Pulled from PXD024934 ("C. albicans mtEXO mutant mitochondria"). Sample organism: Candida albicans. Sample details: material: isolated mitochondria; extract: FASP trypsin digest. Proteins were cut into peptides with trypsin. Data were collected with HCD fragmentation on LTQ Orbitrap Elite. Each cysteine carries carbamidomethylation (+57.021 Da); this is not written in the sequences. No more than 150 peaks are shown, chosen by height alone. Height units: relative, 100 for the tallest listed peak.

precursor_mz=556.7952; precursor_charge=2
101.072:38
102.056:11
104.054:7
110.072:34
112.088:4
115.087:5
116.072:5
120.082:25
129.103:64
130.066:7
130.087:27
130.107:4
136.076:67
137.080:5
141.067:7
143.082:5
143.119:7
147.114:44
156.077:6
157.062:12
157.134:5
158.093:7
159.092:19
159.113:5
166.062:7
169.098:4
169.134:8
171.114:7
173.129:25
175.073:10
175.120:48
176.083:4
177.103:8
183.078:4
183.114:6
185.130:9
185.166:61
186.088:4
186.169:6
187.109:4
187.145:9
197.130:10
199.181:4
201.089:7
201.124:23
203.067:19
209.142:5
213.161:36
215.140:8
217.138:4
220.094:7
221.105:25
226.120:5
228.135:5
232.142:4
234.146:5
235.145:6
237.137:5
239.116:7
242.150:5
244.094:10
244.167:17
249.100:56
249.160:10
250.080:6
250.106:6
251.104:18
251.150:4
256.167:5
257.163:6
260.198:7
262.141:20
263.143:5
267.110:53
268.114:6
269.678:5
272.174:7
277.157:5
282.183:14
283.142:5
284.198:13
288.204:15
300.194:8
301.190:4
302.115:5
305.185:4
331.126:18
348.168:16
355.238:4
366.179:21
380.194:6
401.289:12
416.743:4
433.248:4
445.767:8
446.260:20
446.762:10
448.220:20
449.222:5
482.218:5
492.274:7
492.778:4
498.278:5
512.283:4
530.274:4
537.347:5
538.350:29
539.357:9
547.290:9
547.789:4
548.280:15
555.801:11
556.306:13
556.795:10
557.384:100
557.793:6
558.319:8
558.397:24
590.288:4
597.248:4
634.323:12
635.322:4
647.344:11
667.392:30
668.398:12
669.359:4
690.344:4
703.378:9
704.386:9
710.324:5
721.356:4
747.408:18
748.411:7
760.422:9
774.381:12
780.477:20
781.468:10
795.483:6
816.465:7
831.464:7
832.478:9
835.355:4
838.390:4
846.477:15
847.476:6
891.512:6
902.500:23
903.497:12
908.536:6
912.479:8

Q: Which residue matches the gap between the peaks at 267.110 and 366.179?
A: Taking the difference yields 99.069, in agreement with valine (V), residue mass 99.068.

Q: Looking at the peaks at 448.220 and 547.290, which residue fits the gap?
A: The separation is 99.070, consistent with valine (V) at residue mass 99.068.

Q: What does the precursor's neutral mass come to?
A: 1111.576 Da, which is the difference m/z − 1.00728 multiplied by 2.

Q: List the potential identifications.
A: EHVLSVWDK
Certainty: 99%
Other candidates: none close

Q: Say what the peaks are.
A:
y1-H2O: 129.103
b2-H2O: 249.100
b2: 267.110
y1: 147.114
Imm-H: 110.072
y1-NH3: 130.087
b3: 366.179
y3: 448.220
y2: 262.141
Imm-W: 159.092
y6: 747.408
b3-H2O: 348.168
prec-NH3²⁺: 548.280
y7: 846.477
int(VLS-H2O): 282.183
y5: 634.323
a1: 102.056
prec²⁺: 556.795
y4: 547.290
int(VLS): 300.194
a2: 239.116
y6 13C: 748.411
y8²⁺: 492.274
y7 13C: 847.476
b2 13C: 268.114
y2 13C: 263.143
y3 13C: 449.222
y8²⁺ 13C: 492.778
y5 13C: 635.322
y1-H2O 13C: 130.107
Another precursor seems to contribute: SDQLEHILR, charge 2, m/z 555.80; its peaks: y1 175.120, b2 203.067, y2 288.204, b3 331.126, y3 401.289, y4 538.350, y5 667.392, y6 780.477, y7 908.536